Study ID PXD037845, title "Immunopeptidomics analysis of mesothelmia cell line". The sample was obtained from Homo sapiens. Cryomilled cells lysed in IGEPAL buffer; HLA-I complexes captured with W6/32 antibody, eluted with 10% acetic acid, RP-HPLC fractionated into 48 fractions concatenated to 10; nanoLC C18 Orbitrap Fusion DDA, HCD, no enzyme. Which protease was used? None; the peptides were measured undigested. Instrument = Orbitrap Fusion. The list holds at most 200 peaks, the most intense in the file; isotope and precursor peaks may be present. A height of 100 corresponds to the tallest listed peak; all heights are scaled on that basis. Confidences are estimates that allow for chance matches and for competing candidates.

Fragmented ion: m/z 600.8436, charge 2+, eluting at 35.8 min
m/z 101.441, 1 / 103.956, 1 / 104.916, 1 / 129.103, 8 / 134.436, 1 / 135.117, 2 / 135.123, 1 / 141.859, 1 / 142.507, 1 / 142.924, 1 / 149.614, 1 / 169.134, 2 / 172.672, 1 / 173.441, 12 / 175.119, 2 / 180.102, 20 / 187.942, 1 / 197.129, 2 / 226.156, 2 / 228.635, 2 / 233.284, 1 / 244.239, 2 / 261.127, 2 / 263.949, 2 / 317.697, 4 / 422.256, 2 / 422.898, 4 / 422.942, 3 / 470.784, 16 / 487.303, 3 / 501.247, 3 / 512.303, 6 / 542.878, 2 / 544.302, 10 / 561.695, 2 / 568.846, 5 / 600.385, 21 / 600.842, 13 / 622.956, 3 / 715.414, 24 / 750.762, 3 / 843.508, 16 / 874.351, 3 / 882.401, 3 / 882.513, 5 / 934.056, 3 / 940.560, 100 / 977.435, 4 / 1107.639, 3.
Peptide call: IM(+15.99)PKDIQLAR
Probability: 99%
PTMs: oxidation on M2
Monoisotopic mass: 1199.6696 Da
Error: +2.5 ppm
Matched intensity: 61%
Cleavages seen: 6 of 9
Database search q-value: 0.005
Precursor neutral mass: 1199.673 Da
Stretches of unproven order: D5-I6, Q7-A9
Matched peaks: 940.560 is y8, 715.414 is y6, 470.784 is y8 2+, 843.508 is y7, 600.842 is precursor 2+, 544.302 is y9 2+, 512.303 is y9-CH4SO 2+, 568.846 is precursor-CH4SO 2+, 487.303 is y4, 422.256 is y7 2+, 261.127 is b2, 197.129 is b2-CH4SO, 175.119 is y1, 226.156 is internal-PK